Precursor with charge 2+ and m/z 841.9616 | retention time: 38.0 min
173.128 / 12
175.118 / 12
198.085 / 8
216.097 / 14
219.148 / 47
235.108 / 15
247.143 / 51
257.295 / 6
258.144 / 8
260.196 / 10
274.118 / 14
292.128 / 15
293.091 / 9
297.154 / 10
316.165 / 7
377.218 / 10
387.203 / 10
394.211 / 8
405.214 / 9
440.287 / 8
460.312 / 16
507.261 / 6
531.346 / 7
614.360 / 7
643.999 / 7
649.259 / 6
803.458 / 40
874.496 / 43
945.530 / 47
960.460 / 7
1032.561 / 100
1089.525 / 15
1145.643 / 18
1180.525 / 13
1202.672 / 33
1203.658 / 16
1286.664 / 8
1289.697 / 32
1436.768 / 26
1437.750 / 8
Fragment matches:
- 1032.561: y11
- 247.143: b2
- 219.148: a2
- 945.530: y10
- 874.496: y9
- 803.458: y8
- 1202.672: y13
- 1289.697: y14
- 1436.768: y15
- 1145.643: y12
- 460.312: y4
- 292.128: internal FSG
- 235.108: internal FS
- 216.097: internal NT
- 274.118: internal FSG-H2O
- 260.196: y2
- 405.214: internal FSGL
- 198.085: internal NT-H2O
- 394.211: b3
- 258.144: internal SGL
- 531.346: y5
Proposed peptide: FVFSGLSAAGNTASIIK
Assignment confidence: very strong
Backbone bonds with an ion: 11 of 16
Measured neutral mass: 1681.909 Da

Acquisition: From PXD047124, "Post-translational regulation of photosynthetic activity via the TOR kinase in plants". Derived from Nicotiana benthamiana. Cleaved with trypsin. MS2 spectra: HCD, acquired on Q Exactive.